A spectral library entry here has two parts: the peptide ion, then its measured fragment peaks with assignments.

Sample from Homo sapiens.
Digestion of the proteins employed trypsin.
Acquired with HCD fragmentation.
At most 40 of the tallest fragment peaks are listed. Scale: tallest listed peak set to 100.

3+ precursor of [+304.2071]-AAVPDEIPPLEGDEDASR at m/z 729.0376
110.071 21
136.076 9
144.102 10
175.119 13 y1
183.149 21 int IP-CO
211.144 12 int IP
213.087 23 int PD
301.139 15
305.216 8 intact tag
333.188 26 y3
342.129 24 int PDE
376.252 17 b1
413.249 15
430.181 8
447.290 53 b2
451.321 13
455.752 10
490.262 14
499.267 23
518.364 14 a3
544.745 16 y10 2+
545.247 16 y10 2+ iso1
546.358 100 b3
546.805 15
555.810 12
577.256 16 y5
593.271 40 y11 2+
593.773 50 y11 2+ iso1
612.347 13
749.303 23 y7
758.437 20 b5
773.438 10
848.939 10
878.346 26 y8
887.479 41 b6
991.429 20 y9
1088.483 33 y10
1089.486 35 y10 iso1
1185.534 27 y11
1186.538 36 y11 iso1
Probability correct: 99%

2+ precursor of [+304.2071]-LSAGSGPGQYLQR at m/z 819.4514
136.076 7 immonium Y
172.108 5
175.119 29 y1
230.172 11
283.140 10 int PGQ
286.151 7 y2-NH3
303.177 5 y2
305.216 15 intact tag
390.305 17 a1
418.300 29 b1
505.332 13 b2
576.368 9 b3
579.324 6 y4
633.390 7 b4
720.423 12 b5
777.444 21 b6
810.945 6 precursor-NH3 2+
844.430 5 y7-NH3
861.456 12 y7
901.451 6 y8-NH3
918.480 12 y8
1005.510 7 y9
1059.577 11 b9
1062.531 17 y10
1133.568 15 y11
1220.600 44 y12
1222.632 6 b10
1333.685 9
1408.730 12
1459.736 9
1460.732 12
1462.745 8
1463.749 15
1465.749 17
1475.758 17
1476.757 53
1477.756 69
1480.766 69
1481.768 97
1482.772 100
Probability correct: 99%